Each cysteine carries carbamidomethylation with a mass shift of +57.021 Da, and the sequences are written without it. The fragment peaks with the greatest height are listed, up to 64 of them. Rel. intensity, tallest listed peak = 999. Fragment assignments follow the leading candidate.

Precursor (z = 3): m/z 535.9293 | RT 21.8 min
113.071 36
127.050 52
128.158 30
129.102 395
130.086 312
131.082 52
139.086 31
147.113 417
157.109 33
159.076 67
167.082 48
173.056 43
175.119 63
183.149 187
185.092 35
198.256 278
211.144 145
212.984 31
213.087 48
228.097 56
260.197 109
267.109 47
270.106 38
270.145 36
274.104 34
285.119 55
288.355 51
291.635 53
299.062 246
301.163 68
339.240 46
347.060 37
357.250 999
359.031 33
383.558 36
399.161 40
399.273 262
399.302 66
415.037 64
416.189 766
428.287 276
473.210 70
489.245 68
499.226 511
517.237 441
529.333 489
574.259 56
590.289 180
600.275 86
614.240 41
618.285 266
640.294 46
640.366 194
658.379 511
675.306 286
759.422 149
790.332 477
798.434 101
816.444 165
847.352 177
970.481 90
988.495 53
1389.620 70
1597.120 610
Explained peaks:
147.113 → y1
260.197 → y2
357.250 → y3
428.287 → y4
529.333 → y5
658.379 → y6
759.422 → y7
816.444 → y8
988.495 → y10
301.163 → b3
416.189 → b4
517.237 → b5
618.285 → b6
675.306 → b7
790.332 → b8
847.352 → b9
129.102 → y1-H2O
130.086 → y1-NH3
339.240 → y3-H2O
640.366 → y6-H2O
798.434 → y8-H2O
970.481 → y10-H2O
399.161 → b4-NH3
499.226 → b5-H2O
600.275 → b6-H2O
489.245 → a5
590.289 → a6
131.082 → internal-TG-CO
159.076 → internal-TG
173.056 → internal-GD
183.149 → internal-PL-CO
211.144 → internal-PL
270.145 → internal-TAP
274.104 → internal-TGD
Peptide candidates:
- RGSDTTGDGTETAPLK: high
Elemental formula: C64H108N20O28
Calculated mass: 1604.7642 Da
Bond coverage: 13 of 15
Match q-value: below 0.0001
Taxon: Schistosoma mansoni

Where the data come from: The sample was sourced from Schistosoma mansoni. Enzyme used for proteolysis: trypsin.